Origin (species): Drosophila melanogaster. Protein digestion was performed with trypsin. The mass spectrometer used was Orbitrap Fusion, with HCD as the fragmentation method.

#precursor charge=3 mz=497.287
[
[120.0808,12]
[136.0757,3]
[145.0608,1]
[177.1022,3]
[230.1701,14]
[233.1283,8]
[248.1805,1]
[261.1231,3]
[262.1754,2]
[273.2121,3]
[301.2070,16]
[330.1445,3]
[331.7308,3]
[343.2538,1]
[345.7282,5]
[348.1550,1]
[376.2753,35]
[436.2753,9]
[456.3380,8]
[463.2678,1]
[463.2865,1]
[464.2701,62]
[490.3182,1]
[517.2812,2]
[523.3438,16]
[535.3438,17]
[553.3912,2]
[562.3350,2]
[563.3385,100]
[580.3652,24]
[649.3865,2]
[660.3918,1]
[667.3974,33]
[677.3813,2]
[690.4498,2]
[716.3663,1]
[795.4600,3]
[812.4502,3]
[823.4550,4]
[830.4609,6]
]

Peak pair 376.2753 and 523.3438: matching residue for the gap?
The two peaks differ by 147.0685; this matches phenylalanine (F), residue mass 147.0684.

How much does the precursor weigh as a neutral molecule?
Evaluating 3 × (m/z − 1.00728) gives 1488.839 Da.

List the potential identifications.
(+229.16)-AYVPYSGFK(+229.16)
How sure: firm, 99%
Other possibilities: none found

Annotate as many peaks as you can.
563.3385 (b3); 464.2701 (b2); 376.2753 (y1); 667.3974 (y4); 580.3652 (y3); 535.3438 (a3); 523.3438 (y2); 301.2070 (b1); 230.1701 (cleaved tag); 120.0808 (immonium F); 436.2753 (a2); 233.1283 (int PY-CO); 830.4609 (y5); 823.4550 (b5); 273.2121 (a1); 136.0757 (immonium Y); 795.4600 (a5); 261.1231 (int PY); 812.4502 (y5-H2O); 330.1445 (int PYS-H2O); 649.3865 (y4-H2O); 262.1754 (y2²⁺); 348.1550 (int PYS); 660.3918 (b4); 145.0608 (int SG)

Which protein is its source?
Cytidine deaminase (Dmel\CG8353, Q9VLR2), residues 41 to 49.

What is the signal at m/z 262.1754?
The annotation at m/z 262.1754 is y2²⁺, which stands for the last 2 residues (FK), charge 2+.

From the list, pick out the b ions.
b1, b2, b3, b4 and b5.

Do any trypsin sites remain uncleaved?
No missed cleavages.